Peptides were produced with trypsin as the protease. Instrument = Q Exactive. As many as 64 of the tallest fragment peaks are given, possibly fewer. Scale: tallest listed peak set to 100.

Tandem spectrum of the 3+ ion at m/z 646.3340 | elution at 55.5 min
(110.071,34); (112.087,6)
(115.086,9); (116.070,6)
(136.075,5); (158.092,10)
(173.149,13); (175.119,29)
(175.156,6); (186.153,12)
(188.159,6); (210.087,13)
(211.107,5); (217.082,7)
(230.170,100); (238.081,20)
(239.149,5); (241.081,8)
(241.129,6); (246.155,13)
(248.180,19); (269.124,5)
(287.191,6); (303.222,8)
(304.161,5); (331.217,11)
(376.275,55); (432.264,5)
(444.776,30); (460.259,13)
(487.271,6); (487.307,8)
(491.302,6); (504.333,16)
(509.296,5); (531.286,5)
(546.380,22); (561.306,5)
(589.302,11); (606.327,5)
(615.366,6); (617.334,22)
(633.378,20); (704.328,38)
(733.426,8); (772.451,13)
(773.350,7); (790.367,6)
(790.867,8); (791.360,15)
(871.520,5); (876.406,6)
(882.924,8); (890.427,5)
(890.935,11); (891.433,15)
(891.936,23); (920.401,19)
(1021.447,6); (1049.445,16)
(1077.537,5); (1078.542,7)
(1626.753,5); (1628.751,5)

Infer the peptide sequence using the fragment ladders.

Converting the precursor at m/z 646.3340 (3+) to neutral mass gives 1935.980 Da.

From the C-terminus, the y series, with water plus one proton (19.018) as its origin:
y1 376.275: +357.257 = K(+229.16)
y2 504.333: +128.058 = Q
y3 633.378: +129.045 = E
From the last y ion up to MH+: 1303.61 = unidentified residues

The b series goes from the N-terminus, and its starting value is a proton (1.007):
b1 331.217: +330.210 = T with the terminal +229.16
b2 460.259: +129.042 = E
b3 589.302: +129.043 = E
b4 704.328: +115.026 = D
b5 791.360: +87.032 = S
b6 920.401: +129.041 = E
b7 1049.445: +129.044 = E

Joining the ladders at b 1049.445 and y 633.378: 255.17 = perhaps R + V (order unknown)

Partial sequence: [TMT6plex]-TEEDSEE[255.17]EQK[TMT6plex].

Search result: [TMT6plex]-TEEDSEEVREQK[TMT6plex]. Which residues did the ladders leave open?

- VR: calculated 255.170, observed 255.17
Peptide mass: 1935.979 Da (calculated).

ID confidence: 99%
What each peak is:
m/z 112.087: imm. R-NH3
m/z 230.170: intact tag
m/z 303.222: a1+
m/z 331.217: b1+
m/z 376.275: y1+
m/z 432.264: a2+
m/z 444.776: y5++
m/z 460.259: b2+
m/z 487.307: y2-NH3+
m/z 504.333: y2+
m/z 509.296: y6++
m/z 561.306: a3+
m/z 589.302: b3+
m/z 615.366: y3-H2O+
m/z 617.334: y8++
m/z 633.378: y3+
m/z 704.328: b4+
m/z 772.451: y4-NH3+
m/z 773.350: b5-H2O+
m/z 791.360: b5+
m/z 871.520: y5-NH3+
m/z 920.401: b6+
m/z 1021.447: a7+
m/z 1049.445: b7+